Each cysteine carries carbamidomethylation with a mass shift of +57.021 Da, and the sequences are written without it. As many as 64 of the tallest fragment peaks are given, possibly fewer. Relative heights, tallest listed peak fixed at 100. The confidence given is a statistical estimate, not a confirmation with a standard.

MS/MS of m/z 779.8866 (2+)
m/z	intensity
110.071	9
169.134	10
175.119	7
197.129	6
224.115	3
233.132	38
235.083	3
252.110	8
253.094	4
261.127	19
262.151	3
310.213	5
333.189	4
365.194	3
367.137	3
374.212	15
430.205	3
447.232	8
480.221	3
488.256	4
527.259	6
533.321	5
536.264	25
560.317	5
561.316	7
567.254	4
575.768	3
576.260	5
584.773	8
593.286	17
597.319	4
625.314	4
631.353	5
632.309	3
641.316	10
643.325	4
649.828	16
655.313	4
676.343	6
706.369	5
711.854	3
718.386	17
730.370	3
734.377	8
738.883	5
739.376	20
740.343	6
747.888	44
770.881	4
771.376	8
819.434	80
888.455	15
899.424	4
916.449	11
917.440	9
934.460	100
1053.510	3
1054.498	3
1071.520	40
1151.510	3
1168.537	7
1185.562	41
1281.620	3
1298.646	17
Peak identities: 175.119 y1 +R, 262.151 y2 +S, 333.189 y3 +A, 447.232 y4 +N, 560.317 y5 +I, 631.353 y6 +A, 718.386 y7 +S, 819.434 y8 +T, 934.460 y9 +N(+0.98), 1071.520 y10 +H, 536.264 y10^2+, 1185.562 y11 +N, 593.286 y11^2+, 1298.646 y12 +I, 649.828 y12^2+, 706.369 y13^2+ +I, 261.127 b2 +M(+15.99)I, 374.212 b3 +I, 488.256 b4 +N, 625.314 b5 +H, 740.343 b6 +N(+0.98), 430.205 y4-17, 916.449 y9-18, 917.440 y9-17, 1053.510 y10-18, 1054.498 y10-17, 527.259 y10-18^2+, 1168.537 y11-17, 584.773 y11-17^2+, 1281.620 y12-17, 641.316 y12-17^2+, 197.129 b2-64, 310.213 b3-64, 561.316 b5-64, 676.343 b6-64, 233.132 a2, 597.319 a5, 747.888 prec-64^2+, 770.881 prec-18^2+, 771.376 prec-17^2+, 224.115 NH-28 internal, 252.110 NH internal, 253.094 HN(+0.98) internal, 365.194 INH internal, 367.137 NHN(+0.98) internal, 480.221 INHN(+0.98) internal, 110.071 immonium H
Assignment: M(+15.99)IINHN(+0.98)TSAINASR (secure, 99%)
PTMs: oxidation on M1 and deamidation on N6
Intensity explained: 87%
Bonds covered: 13 of 13
Stretches of unproven order: none

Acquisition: Taxon: Borreliella burgdorferi. Sample conditions: run type: fraction series; strain: B31-5A4; extract: total proteome, high pH reversed-phase fractionation; fraction: fraction 14.